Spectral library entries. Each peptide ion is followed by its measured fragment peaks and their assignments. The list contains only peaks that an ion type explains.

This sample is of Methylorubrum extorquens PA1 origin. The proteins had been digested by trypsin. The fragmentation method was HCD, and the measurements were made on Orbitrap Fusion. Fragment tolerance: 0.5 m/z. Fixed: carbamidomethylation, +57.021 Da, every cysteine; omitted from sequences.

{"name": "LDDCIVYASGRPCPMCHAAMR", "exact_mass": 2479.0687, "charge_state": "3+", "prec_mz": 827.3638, "data": [[229.1, 7, "b2"], [504.2, 8, "b4"], [615.8, 4, "y10^2"], [617.2, 4, "b5"], [716.3, 6, "b6"], [722.3, 12, "y12^2"], [765.9, 31, "y13^2"], [801.5, 29, "y14^2"], [883.1, 100, "y15^2"], [932.7, 77, "y16^2"], [989.1, 29, "y17^2"], [1069.3, 11, "y18^2"], [1126.7, 19, "y19^2"], [1184.3, 8, "y20^2"]]}
Match probability: 0.99

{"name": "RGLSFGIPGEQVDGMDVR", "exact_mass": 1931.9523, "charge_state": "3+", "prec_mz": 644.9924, "data": [[120.2, 7, "F immonium"], [175.2, 11, "y1"], [256.2, 5, "y2-H2O"], [274.1, 73, "y2"], [389.2, 10, "y3"], [577.3, 32, "y5"], [578.4, 11, "y5 isotope"], [592.8, 13, "y11-H2O^2"], [601.7, 42, "y11^2"], [618.4, 45, "b6"], [619.4, 18, "b6 isotope"], [692.3, 50, "y6"], [693.4, 22, "y6 isotope"], [731.5, 100, "b7"], [732.4, 55, "b7 isotope"], [791.5, 23, "y7"], [792.5, 13, "y7 isotope"], [919.6, 10, "y8"], [1014.6, 9, "b10"], [1015.6, 8, "b10 isotope"], [1105.6, 6, "y10"], [1202.6, 7, "y11"], [1203.7, 6, "y11 isotope"]]}
Match probability: 0.99

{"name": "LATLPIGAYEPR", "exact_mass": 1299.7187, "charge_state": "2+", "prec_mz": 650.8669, "data": [[136.2, 12, "Y immonium"], [157.2, 15, "a2 or y1-H2O"], [185.2, 16, "b2"], [268.1, 54, "b3-H2O"], [272.1, 23, "y2"], [286.2, 38, "b3"], [381.3, 13, "b4-H2O"], [451.7, 35, "y8^2"], [564.2, 12, "y4"], [641.6, 34, "p-H2O^2"], [674.4, 7, "y6-H2O"], [692.4, 30, "y6"], [805.6, 16, "y7"], [902.6, 100, "y8"], [903.6, 31, "y8 isotope"], [1116.7, 8, "y10"]]}
Match probability: 0.99